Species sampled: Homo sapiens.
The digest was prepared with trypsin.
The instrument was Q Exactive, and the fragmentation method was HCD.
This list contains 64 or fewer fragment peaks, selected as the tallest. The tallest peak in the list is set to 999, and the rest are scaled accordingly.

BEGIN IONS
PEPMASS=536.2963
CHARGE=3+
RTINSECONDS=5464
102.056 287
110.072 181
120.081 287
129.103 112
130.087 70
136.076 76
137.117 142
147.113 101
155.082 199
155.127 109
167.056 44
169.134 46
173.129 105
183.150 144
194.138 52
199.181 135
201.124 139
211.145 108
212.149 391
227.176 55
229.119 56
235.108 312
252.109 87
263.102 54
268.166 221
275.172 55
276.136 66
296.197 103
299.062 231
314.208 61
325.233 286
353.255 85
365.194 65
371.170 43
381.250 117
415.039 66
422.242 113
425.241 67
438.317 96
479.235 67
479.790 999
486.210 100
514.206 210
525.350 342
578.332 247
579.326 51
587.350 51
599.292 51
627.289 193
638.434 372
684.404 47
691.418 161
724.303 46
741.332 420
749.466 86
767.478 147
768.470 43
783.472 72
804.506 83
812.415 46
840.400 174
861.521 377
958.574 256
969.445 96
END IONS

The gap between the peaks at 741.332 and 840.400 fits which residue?
The peaks are 99.068 apart, matching valine (V) with residue mass 99.068.

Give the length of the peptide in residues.
A total of 14 residues.

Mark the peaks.
155.127 y1
212.149 y2
325.233 y3
438.317 y4
525.350 y5
638.434 y6
767.478 y7
263.102 b2
514.206 b4
627.289 b5
741.332 b6
371.170 b6^2+
840.400 b7
969.445 b8
137.117 y1-H2O
194.138 y2-H2O
749.466 y7-H2O
724.303 b6-NH3
235.108 a2
486.210 a4
599.292 a5
173.129 internal-LS-CO
199.181 internal-LL-CO
201.124 internal-LS
227.176 internal-LL
229.119 internal-VE
252.109 internal-NH
296.197 internal-LSL-H2O
314.208 internal-LSL
365.194 internal-NHI
479.235 internal-NHIN
102.056 immonium E
110.072 immonium H
120.081 immonium F

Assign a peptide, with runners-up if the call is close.
DFNHINVELSLLGK(+8)
P(correct): 99%
Other contenders: none